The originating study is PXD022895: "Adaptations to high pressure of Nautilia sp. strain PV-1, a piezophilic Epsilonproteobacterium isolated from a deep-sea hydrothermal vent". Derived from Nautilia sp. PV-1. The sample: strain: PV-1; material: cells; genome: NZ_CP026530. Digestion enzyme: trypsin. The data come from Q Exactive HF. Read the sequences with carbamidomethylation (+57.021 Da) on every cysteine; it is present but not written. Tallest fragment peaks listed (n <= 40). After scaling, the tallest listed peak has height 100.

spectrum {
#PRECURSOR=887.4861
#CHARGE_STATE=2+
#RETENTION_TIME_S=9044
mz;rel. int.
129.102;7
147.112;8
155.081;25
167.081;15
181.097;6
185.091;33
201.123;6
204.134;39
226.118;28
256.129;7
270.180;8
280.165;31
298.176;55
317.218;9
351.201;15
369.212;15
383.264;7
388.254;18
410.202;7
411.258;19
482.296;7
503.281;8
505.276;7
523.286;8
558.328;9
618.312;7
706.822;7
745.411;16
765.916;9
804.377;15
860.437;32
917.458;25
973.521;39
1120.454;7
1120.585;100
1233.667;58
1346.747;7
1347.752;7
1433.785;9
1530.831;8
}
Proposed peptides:
  ATAPSIIFIDEIDAIGK (99%)
Modified residues: none
Mass error: +0.9 ppm
Share of listed intensity explained: 85%
From protein: ATPase EC ATP-dependent Zn protease (NAMH_0872, B9L9G7)
Residues: 186-202
Measured neutral mass: 1772.958 Da
Peak labels: [(1120.59, "y10"), (1233.67, "y11"), (298.18, "int. PSI"), (204.13, "y2"), (973.52, "y9"), (185.09, "int. PS"), (860.44, "y8"), (280.17, "int. PSI-H2O"), (226.12, "b3-H2O"), (155.08, "b2-H2O"), (411.26, "int. PSII"), (388.25, "y4"), (745.41, "y7"), (369.21, "int. APSI"), (167.08, "int. PS-H2O"), (558.33, "int. PSIIF"), (317.22, "y3"), (1433.79, "y13"), (765.92, "y14++"), (147.11, "y1"), (503.28, "y5"), (523.29, "b6-H2O"), (1530.83, "y14"), (256.13, "int. APS"), (129.10, "y1-H2O"), (1347.75, "y12 M+1"), (410.20, "b5-H2O"), (1346.75, "y12"), (201.12, "int. SI")]